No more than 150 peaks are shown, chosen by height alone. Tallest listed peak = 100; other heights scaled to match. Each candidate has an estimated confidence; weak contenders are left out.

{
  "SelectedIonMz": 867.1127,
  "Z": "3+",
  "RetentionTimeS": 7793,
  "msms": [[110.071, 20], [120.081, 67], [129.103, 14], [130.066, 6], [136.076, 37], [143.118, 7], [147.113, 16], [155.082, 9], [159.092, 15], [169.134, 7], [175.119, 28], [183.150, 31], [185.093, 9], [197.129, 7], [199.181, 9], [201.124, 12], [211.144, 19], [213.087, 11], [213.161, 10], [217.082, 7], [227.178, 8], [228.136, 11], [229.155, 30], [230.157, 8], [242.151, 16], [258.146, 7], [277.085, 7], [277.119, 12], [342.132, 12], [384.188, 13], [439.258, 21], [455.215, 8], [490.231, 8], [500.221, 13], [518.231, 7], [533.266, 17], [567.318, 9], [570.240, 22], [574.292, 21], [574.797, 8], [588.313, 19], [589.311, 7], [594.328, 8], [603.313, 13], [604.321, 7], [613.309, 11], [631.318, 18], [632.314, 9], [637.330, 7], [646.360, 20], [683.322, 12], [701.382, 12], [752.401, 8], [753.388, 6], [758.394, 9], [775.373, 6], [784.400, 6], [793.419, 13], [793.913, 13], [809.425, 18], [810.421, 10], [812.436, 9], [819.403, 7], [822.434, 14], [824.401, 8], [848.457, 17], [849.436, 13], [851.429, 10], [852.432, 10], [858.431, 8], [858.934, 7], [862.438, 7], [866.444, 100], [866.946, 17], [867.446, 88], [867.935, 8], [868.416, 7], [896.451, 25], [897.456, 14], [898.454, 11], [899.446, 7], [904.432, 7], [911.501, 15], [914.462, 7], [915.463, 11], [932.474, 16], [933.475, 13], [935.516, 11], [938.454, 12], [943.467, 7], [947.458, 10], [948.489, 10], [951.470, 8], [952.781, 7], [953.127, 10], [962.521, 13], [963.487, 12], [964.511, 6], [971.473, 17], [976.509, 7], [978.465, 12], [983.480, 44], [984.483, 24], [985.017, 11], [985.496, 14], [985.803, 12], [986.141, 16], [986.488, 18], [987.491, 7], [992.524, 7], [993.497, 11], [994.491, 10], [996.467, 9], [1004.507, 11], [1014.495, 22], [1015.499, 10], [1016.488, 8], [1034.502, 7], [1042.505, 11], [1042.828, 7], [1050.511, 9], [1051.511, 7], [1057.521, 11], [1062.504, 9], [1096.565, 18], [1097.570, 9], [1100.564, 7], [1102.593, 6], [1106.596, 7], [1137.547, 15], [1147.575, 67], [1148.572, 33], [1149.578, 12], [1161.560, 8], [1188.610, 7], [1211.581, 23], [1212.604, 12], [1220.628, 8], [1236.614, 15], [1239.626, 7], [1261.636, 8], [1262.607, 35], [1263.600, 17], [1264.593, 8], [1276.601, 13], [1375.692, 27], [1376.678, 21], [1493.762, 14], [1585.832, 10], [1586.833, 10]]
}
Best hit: EM(+15.99)IQLPGTQPILDPSDFLGLQDR (99%)
Mods: oxidation on M2
Backbone bonds with an ion: 13 of 22
Organism: Rattus norvegicus
Residues whose order the peaks leave open: E1-M2, I3-Q4, P6-Q9, P10-I11, G19-D22
Peak annotations:
- imm(F), 120.081
- y1+, 175.119
- b2-CH4SO+, 213.087
- b2+, 277.085
- int. PGTQ, 384.188
- int. PILD, 439.258
- a4+, 490.231
- b4-H2O+, 500.221
- b4+, 518.231
- b5-CH4SO+, 567.318
- y10++, 574.292
- y10++ isotope, 574.797
- y5+, 588.313
- y5+ isotope, 589.311
- int. PGTQPI, 594.328
- b5-H2O+, 613.309
- b5+, 631.318
- y6+, 701.382
- y14-H2O++, 784.400
- y14++, 793.419
- b8-CH4SO+, 822.434
- y7+, 848.457
- y16-NH3++, 899.446
- y8+, 963.487
- y18-NH3++, 976.509
- y18++, 985.017
- b9-H2O+, 996.467
- b9+, 1014.495
- b9+ isotope, 1015.499
- y9+, 1050.511
- y9+ isotope, 1051.511
- y20-H2O++, 1096.565
- y10+, 1147.575
- y10+ isotope, 1148.572
- y10+ 2nd isotope, 1149.578
- y11+, 1262.607
- y11+ isotope, 1263.600
- y11+ 2nd isotope, 1264.593
- y12+, 1375.692
- y14+, 1585.832
- y14+ isotope, 1586.833

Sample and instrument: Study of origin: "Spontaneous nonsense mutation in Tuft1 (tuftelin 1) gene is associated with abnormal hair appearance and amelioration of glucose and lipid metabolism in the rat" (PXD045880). Species sampled: Rattus norvegicus. The sample: strain: BXH6 recombinant inbred; material: liver; genotype: wild type. Proteins were cut into peptides with trypsin. The fragmentation method was HCD, and the measurements were made on Orbitrap Exploris 480.